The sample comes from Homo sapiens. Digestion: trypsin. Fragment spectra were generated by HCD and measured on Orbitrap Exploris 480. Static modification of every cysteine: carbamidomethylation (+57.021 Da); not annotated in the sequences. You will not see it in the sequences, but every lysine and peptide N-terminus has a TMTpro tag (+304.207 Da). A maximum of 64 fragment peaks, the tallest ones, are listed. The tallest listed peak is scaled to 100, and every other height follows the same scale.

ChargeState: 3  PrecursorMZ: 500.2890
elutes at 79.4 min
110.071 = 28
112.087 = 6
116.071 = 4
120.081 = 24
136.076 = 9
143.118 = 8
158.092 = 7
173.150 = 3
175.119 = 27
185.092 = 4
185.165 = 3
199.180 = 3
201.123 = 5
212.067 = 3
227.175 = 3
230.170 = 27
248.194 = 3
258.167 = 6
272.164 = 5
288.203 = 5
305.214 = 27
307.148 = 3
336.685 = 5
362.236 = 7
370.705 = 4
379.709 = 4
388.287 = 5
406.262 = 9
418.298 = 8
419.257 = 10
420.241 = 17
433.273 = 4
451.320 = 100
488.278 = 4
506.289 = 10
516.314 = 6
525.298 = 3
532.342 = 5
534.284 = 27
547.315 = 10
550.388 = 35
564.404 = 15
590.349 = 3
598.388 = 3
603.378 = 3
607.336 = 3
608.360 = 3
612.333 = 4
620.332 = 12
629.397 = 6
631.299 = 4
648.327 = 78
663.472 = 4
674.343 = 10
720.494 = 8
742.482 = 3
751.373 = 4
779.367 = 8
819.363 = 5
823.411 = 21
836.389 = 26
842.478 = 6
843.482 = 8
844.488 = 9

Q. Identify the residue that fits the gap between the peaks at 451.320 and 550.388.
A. For a gap of 99.068, the match is valine (V), with residue mass 99.068.

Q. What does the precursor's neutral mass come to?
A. 1497.845 Da, the result of (m/z minus 1.00728) times 3.

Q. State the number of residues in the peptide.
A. Residue count: 8.

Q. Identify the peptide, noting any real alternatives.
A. DNNMGLVK
Conf.: 0.99

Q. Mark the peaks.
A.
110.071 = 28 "n/a"
112.087 = 6 "n/a"
116.071 = 4 "n/a"
120.081 = 24 "n/a"
136.076 = 9 "n/a"
143.118 = 8 "n/a"
158.092 = 7 "n/a"
173.150 = 3 "n/a"
175.119 = 27 "n/a"
185.092 = 4 "n/a"
185.165 = 3 "n/a"
199.180 = 3 "n/a"
201.123 = 5 "n/a"
212.067 = 3 "n/a"
227.175 = 3 "n/a"
230.170 = 27 "n/a"
248.194 = 3 "n/a"
258.167 = 6 "n/a"
272.164 = 5 "n/a"
288.203 = 5 "n/a"
305.214 = 27 "cleaved tag"
307.148 = 3 "n/a"
336.685 = 5 "n/a"
362.236 = 7 "n/a"
370.705 = 4 "n/a"
379.709 = 4 "n/a"
388.287 = 5 "n/a"
406.262 = 9 "n/a"
418.298 = 8 "n/a"
419.257 = 10 "n/a"
420.241 = 17 "b1+"
433.273 = 4 "n/a"
451.320 = 100 "y1+"
488.278 = 4 "n/a"
506.289 = 10 "a2+"
516.314 = 6 "n/a"
525.298 = 3 "n/a"
532.342 = 5 "n/a"
534.284 = 27 "b2+"
547.315 = 10 "n/a"
550.388 = 35 "y2+"
564.404 = 15 "n/a"
590.349 = 3 "n/a"
598.388 = 3 "n/a"
603.378 = 3 "n/a"
607.336 = 3 "n/a"
608.360 = 3 "n/a"
612.333 = 4 "n/a"
620.332 = 12 "a3+"
629.397 = 6 "n/a"
631.299 = 4 "b3-NH3+"
648.327 = 78 "b3+"
663.472 = 4 "y3+"
674.343 = 10 "n/a"
720.494 = 8 "y4+"
742.482 = 3 "n/a"
751.373 = 4 "a4+"
779.367 = 8 "b4+"
819.363 = 5 "b5-NH3+"
823.411 = 21 "n/a"
836.389 = 26 "b5+"
842.478 = 6 "n/a"
843.482 = 8 "n/a"
844.488 = 9 "n/a"

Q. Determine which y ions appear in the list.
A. y1, y2, y3 and y4.